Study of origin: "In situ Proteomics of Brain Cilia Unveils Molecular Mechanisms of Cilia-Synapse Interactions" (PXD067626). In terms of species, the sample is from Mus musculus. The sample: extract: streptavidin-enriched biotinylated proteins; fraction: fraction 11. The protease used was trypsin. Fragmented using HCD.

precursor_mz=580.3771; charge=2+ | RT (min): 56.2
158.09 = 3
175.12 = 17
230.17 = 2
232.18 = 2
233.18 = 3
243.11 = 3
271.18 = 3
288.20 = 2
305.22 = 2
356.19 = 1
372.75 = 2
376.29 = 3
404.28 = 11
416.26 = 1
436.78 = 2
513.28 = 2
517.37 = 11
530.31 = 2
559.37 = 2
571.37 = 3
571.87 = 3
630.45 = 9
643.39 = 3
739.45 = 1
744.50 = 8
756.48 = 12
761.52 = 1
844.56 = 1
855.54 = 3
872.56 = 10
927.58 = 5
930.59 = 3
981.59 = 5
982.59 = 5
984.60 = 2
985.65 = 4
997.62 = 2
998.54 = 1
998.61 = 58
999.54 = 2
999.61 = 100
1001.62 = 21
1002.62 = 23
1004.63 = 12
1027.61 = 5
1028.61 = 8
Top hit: (tmtpro)-VLLNQLR
ID confidence: 99%
Modifications: a TMTpro tag on the N-terminus
Chemical formula: C46[13C]7H95N13[15N]2O13
Calculated mass: 1158.7409 Da
Mass error: -1.1 ppm
Bond coverage: 6 of 6
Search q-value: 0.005
Neutral mass: 1158.740 Da
Residues whose order the peaks leave open: none
Peaks accounted for:
158.09	y1-NH3
175.12	y1
271.18	y2-NH3
288.20	y2
305.22	cleaved tag
356.19	int LNQ
376.29	a1
404.28	b1
416.26	y3
513.28	y4-NH3
517.37	b2
530.31	y4
571.37	parent-H2O++
571.87	parent-NH3++
630.45	b3
643.39	y5
739.45	y6-NH3
744.50	b4
756.48	y6
844.56	a5
872.56	b5
985.65	b6